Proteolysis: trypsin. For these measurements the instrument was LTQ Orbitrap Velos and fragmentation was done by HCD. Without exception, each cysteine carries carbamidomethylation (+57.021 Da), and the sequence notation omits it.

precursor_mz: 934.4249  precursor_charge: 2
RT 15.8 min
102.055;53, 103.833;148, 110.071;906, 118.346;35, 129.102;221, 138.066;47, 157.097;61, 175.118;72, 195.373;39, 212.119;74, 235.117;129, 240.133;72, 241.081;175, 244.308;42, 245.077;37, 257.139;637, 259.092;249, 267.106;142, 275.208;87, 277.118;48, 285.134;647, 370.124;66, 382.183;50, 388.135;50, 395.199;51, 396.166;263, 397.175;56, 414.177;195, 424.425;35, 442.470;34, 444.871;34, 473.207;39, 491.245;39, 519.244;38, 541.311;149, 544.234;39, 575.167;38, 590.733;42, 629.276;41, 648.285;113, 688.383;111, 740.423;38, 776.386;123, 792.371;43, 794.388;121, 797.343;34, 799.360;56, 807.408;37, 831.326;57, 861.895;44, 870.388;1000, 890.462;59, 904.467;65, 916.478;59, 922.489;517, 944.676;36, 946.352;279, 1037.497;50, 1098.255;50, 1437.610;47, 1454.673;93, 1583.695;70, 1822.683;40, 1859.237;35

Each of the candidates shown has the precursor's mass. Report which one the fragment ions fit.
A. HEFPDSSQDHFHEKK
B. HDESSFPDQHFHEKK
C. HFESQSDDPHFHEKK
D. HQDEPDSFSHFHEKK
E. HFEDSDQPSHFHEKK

Best fit: C
The matched b and y ions number 7 for A, 4 for B, 14 for C, 4 for D and 9 for E.

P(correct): 0.99
Peak annotations: imm(E) 102.055, imm(H) 110.071, y1-H2O 129.102, internal PH 235.117, a2 257.139, y2 275.208, internal FE 277.118, b2 285.134, b3-H2O 396.166, b3 414.177, internal PHFH 519.244, y4 541.311, b10^2 590.733, b5 629.276, internal PHFHE 648.285, y5 688.383, internal PHFHEK 776.386, y13^2 792.371, b7 831.326, y7-H2O 904.467, y7 922.489, b8 946.352, y8 1037.497, y12 1454.673, y13 1583.695